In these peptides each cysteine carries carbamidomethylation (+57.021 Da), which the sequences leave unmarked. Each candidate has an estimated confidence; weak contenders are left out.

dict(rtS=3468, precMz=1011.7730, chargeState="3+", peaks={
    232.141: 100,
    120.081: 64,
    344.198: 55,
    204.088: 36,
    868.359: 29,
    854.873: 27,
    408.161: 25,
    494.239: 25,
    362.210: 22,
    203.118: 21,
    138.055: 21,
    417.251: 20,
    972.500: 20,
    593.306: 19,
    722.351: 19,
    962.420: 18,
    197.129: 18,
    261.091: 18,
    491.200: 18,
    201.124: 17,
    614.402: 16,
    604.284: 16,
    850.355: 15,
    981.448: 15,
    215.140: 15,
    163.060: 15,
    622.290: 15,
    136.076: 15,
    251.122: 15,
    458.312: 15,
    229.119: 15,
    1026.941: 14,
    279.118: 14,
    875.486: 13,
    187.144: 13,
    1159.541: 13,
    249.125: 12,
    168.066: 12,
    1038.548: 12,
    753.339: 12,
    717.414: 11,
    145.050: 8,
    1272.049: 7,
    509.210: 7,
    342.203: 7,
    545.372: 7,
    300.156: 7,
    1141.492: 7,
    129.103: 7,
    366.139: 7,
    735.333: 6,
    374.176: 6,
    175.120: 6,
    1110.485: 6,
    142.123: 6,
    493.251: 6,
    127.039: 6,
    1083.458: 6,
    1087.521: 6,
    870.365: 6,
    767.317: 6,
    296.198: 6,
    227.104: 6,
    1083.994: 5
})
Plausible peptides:
* LTFMEMDIESQ(+0.98)PECAYDHLEVFDGR [confident]
PTMs: deamidation on Q11 | Chemical formula: C131H193N31O46S3 | Monoisotopic mass: 3032.2878 Da | Precursor error: +3.1 ppm | Intensity explained: 67% | Backbone bonds with an ion: 15 of 24 | From protein: Bone morphogenetic protein 1 (BMP1, P13497) | Residues: 787-811 | Observed mass: 3032.297 Da
Fragment matches:
175.12 y1
232.14 y2
494.24 y4
593.31 y5
722.35 y6
972.50 y8
1087.52 y9
962.42 y16++
1026.94 y17++
215.14 b2
362.21 b3
493.25 b4
622.29 b5
753.34 b6
868.36 b7
981.45 b8
1110.49 b9
197.13 b2-H2O
344.20 b3-H2O
604.28 b5-H2O
735.33 b6-H2O
850.36 b7-H2O
187.14 a2
201.12 int(DI-CO)
227.10 int(Q(+0.98)P)
229.12 int(DI)
249.13 int(TF)
251.12 int(FM-CO)
261.09 int(ME)
279.12 int(FM)
342.20 int(LEV)
408.16 int(FME)
509.21 int(TFME)
120.08 imm F
136.08 imm Y

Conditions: Sample from Homo sapiens. The proteins underwent trypsin digestion. Method used for fragmentation: HCD.